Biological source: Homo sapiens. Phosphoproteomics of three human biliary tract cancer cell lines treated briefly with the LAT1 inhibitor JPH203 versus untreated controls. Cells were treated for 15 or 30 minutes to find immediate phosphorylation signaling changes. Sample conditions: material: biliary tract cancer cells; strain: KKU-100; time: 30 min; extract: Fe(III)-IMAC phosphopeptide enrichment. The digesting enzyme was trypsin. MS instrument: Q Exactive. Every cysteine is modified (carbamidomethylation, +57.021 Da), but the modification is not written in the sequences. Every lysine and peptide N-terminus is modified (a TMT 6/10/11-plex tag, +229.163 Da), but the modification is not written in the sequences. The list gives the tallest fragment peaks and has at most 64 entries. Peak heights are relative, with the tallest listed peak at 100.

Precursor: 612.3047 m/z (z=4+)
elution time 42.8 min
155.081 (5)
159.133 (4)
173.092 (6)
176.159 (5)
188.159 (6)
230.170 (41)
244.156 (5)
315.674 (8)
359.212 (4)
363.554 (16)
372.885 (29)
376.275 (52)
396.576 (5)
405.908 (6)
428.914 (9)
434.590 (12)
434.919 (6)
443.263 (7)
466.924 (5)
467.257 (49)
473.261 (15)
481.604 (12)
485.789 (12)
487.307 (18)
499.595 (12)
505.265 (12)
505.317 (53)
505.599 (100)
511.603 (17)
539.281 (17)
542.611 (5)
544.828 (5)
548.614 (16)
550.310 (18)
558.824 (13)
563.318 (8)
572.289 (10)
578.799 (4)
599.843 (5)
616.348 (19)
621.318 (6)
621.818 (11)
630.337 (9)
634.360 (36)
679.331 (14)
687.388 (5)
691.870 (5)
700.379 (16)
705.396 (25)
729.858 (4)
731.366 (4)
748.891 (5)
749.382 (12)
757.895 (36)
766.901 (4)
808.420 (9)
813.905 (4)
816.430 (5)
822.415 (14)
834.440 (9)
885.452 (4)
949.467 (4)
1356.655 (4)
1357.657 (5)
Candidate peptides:
#1 ERDKEVS[Phospho]DDEAEEK: secure, 99%
Modified residues: phosphorylation on S7
Calculated mass: 2445.1881 Da
Mass error: +0.7 ppm
Intensity explained: 49%
Cleavages seen: 10 of 13
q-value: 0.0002
Stretches of unproven order: R2-D3, K4-E5, S7-D8
Assignments:
  505.317 y2
  376.275 y1
  230.170 cleaved tag
  757.895 b9-98(2+)
  634.360 y3
  372.885 b5(3+)
  705.396 y4
  616.348 y3-18
  487.307 y2-18
  550.310 b5-17(2+)
  700.379 b8-98(2+)
  822.415 b10-98(2+)
  558.824 b5(2+)
  485.789 b4-17(2+)
  630.337 b3
  834.440 y5
  315.674 b3(2+)
  405.908 b6(3+)
  687.388 y4-18
  816.430 y5-18
  599.843 b6-17(2+)
  244.156 y2-18(2+)
  359.212 b1
  949.467 y6